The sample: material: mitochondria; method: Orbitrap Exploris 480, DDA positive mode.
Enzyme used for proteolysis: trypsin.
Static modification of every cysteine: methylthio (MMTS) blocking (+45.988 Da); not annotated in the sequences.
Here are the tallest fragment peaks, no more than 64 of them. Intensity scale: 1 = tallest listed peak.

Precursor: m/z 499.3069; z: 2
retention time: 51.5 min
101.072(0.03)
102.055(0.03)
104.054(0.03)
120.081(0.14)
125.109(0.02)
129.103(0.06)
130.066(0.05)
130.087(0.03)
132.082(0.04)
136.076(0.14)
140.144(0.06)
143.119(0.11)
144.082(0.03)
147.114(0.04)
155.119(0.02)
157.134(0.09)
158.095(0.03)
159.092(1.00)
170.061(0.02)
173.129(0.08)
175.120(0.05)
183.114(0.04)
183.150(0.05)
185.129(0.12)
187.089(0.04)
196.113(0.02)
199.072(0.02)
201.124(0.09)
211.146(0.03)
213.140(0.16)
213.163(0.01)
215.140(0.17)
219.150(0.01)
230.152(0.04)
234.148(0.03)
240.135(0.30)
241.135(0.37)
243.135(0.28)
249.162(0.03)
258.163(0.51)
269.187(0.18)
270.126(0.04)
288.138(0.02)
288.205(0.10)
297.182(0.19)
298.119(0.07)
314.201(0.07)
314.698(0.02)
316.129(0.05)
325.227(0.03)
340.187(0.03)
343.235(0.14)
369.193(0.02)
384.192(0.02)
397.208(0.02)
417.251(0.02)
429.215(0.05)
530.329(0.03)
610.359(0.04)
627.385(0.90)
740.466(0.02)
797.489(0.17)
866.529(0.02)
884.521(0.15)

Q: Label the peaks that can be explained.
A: E immonium at 102.055, y1-NH3 at 158.095, a2 at 173.129, y1 at 175.120, b2-H2O at 183.114, b2 at 201.124, a3 at 230.152, b3-H2O at 240.135, y2 at 288.205, int PIE at 340.187, y3 at 417.251, y4 at 530.329, y5-NH3 at 610.359, y5 at 627.385, y6 at 740.466, y7 at 797.489, y8 at 884.521

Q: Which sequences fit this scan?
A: LSGIPIELR
Match confidence: 0.99
Alternatives: n/a

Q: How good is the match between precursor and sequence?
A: The expected m/z is 499.3057, making the error +2.5 ppm.

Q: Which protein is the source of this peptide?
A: Calcium permeable stress-gated cation channel 1 (CSC1, Q06538), residues 228 to 236.